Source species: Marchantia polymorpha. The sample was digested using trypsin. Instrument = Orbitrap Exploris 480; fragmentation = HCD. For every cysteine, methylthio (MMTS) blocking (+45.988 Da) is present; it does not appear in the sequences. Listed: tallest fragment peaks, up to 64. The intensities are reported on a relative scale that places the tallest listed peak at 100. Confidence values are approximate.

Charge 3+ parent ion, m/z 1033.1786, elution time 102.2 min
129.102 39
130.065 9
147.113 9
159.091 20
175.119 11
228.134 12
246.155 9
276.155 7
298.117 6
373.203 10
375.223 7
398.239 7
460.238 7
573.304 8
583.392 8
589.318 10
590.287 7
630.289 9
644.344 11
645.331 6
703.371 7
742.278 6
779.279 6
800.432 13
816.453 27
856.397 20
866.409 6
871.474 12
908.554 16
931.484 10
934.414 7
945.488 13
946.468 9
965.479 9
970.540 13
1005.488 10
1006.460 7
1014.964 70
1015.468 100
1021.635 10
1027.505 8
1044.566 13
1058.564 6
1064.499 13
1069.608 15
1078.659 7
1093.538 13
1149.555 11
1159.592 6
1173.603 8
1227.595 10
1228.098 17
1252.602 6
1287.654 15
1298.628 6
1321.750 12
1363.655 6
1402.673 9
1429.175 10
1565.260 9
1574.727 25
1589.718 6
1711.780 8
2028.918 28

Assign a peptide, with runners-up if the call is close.
1) KLMEAAGVAVVPGYHGDDQDIDLLQSEAR, 0.99

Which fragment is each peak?
175.119	y1
228.134	int(AGV)
246.155	y2
573.304	b5
590.287	y5
644.344	b6
703.371	y6
800.432	b8
816.453	y7
856.397	y15^2
871.474	b9
931.484	y8
970.540	b10
1006.460	y18-NH3^2
1014.964	y18^2
1015.468	y18^2 isotope
1044.566	y9
1064.499	y19^2
1069.608	b11
1149.555	y21^2
1159.592	y10
1227.595	y23^2
1228.098	y23^2 isotope
1287.654	y11
1298.628	y25^2
1402.673	y12
1574.727	y14
1711.780	y15
2028.918	y18